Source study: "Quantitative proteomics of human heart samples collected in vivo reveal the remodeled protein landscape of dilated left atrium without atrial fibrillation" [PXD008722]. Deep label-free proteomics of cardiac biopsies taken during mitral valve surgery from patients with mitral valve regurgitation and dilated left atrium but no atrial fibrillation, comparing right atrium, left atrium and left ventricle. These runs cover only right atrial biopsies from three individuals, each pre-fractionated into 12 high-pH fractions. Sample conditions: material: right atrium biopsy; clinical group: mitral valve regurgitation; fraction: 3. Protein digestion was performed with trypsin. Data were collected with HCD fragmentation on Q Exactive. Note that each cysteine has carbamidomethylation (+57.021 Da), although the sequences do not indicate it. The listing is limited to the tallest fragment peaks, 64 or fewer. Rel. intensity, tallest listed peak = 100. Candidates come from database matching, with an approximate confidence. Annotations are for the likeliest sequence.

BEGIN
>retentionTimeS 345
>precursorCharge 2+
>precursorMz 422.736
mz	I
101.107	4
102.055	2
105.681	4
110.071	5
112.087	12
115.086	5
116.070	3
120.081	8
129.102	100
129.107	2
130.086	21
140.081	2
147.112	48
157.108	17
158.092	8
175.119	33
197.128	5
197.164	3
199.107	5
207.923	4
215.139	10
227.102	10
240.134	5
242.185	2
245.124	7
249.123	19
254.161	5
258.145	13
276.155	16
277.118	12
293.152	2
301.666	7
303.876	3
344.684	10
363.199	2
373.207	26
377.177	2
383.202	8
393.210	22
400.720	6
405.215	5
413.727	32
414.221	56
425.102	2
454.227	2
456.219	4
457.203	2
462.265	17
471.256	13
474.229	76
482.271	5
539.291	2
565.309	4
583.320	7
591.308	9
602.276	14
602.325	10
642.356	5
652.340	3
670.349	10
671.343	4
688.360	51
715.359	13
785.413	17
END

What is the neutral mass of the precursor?
Subtract 1.00728 from the m/z and multiply the result by 2: 843.457 Da.

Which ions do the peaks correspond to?
414.221: precursor-NH3++; 688.360: y6; 175.119: y1; 413.727: precursor-H2O++; 462.265: y4; 157.108: y1-H2O; 112.087: imm R-NH3; 670.349: b6; 344.684: y6++; 591.308: y5; 383.202: b3; 158.092: y1-NH3; 245.124: y2-NH3; 583.320: b5; 254.161: b2; 482.271: b4; 642.356: a6; 565.309: b5-H2O; 652.340: b6-H2O; 102.055: imm E; 363.199: y3

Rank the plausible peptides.
RPEVTSR (99%)

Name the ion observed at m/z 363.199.
At m/z 363.199: y3, corresponding to the last 3 residues (TSR), charge 1+.

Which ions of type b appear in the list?
b2, b3, b4, b5 and b6.